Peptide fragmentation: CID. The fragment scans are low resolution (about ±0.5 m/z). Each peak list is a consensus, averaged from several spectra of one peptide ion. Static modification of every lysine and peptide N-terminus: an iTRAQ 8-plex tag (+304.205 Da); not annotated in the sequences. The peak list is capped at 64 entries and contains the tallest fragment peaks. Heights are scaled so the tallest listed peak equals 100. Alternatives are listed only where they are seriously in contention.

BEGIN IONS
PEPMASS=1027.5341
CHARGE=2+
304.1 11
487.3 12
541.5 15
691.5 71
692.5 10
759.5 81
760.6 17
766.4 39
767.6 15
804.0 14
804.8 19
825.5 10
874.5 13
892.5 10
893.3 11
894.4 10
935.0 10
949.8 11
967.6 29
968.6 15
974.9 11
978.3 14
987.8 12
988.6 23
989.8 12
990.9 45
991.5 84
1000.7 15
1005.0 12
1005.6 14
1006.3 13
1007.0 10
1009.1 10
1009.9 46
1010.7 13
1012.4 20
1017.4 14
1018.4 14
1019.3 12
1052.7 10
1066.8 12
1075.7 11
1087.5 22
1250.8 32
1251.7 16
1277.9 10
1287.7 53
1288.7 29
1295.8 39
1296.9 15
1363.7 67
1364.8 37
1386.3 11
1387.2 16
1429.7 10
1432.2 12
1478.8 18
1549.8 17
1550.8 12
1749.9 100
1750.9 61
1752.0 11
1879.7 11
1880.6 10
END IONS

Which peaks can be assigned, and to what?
{"y_5": 541.5, "y_7 +AF": 759.5, "y_8 +D": 874.5, "y_9 +N": 988.6, "y_10 +V": 1087.5, "y_11 +Y": 1250.8, "y_12 +L": 1363.7, "y_13 +D": 1478.8, "y_14 +A": 1549.8, "b_4": 691.5, "b_5 +L": 804.8, "b_6 +Y": 967.6, "b_7 +V": 1066.8, "b_9 +ND": 1295.8, "y_14-H2O 2+": 766.4, "b_2-H2O": 487.3, "b_6-H2O": 949.8, "b_9-H2O": 1277.9, "b_4 13C": 692.5, "y_7 13C": 760.6, "b_6 13C": 968.6, "y_9 13C": 989.8, "y_11 13C": 1251.7, "b_9 13C": 1296.9, "y_12 13C": 1364.8, "y_14 13C": 1550.8}

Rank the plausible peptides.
{"SLADLYVNDAFGTAHR": 0.99}

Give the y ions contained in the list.
y5, y7, y8, y9, y10, y11, y12, y13 and y14.